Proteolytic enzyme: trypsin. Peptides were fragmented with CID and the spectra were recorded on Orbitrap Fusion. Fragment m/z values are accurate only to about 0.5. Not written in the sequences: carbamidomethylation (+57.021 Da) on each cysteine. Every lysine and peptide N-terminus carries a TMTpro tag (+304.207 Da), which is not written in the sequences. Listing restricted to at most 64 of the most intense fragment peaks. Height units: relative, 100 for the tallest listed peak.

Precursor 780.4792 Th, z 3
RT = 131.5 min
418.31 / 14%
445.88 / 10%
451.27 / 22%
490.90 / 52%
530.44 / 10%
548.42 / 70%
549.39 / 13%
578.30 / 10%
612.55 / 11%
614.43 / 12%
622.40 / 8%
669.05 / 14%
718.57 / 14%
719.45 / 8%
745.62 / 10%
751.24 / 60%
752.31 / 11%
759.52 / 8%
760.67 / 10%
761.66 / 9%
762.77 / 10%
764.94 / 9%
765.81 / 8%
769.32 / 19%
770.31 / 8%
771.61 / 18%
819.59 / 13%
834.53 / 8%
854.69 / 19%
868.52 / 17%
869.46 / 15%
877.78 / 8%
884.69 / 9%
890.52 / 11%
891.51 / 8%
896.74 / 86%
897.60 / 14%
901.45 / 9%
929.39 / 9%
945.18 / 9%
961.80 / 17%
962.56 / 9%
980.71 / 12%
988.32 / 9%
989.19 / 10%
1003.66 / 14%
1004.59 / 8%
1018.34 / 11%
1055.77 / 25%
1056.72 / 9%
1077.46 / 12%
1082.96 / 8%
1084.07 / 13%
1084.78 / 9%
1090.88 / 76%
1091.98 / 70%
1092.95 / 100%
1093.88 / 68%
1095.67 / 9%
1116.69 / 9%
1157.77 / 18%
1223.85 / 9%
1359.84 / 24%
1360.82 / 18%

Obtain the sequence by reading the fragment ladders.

Precursor record: m/z 780.4792 | charge 3+ | neutral mass 2338.416 Da.

Reading from the C-terminal end, the y series starts at water plus a proton (19.018):
y1 451.27: +432.25 = K(+304.21)
y2 548.42: +97.15 = P
y3 980.71: +432.29 = K(+304.21)
y4 1095.67: +114.96 = D
y5 1223.85: +128.18 = Q
Difference between MH+ and the last y ion: 1115.57 = unidentified residues

For the b series, read from the N-terminus and start from a proton (1.007):
b1 418.31: +417.30 = L/I with the terminal +304.21
b2 578.30: +159.99 = C(+57.02)
b4 819.59: +241.29 = possibly L/I + Q
b5 890.52: +70.93 = A
b6 1003.66: +113.14 = L/I
b7 1116.69: +113.03 = L/I
b9 1359.84: +243.15 = possibly D + Q, or E + N, or G + W, or R + S
Step from the final b ion to the whole peptide (MH+ - H2O): 961.57 = unidentified residues

These steps get as far as LC{241.29}ALLQDKPK, leaving the gaps open. L = Leu or Ile.

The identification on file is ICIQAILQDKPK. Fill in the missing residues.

IQ accounts for the 241.29 gap (calc. 241.143).
Its calculated mass is 2338.423 Da, and the precursor gives 2338.416.

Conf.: 0.99
Peak assignments:
451.27,y1
548.42,y2
980.71,y3
490.90,y3(2+)
1095.67,y4
1223.85,y5
612.55,y5(2+)
669.05,y6(2+)
961.80,y11(2+)
418.31,b1
578.30,b2
819.59,b4
890.52,b5
1003.66,b6
1116.69,b7
1359.84,b9
896.74,b10(2+)
945.18,b11(2+)
530.44,y2-H2O
549.39,y2 13C
891.51,b5 13C
1004.59,b6 13C
1360.82,b9 13C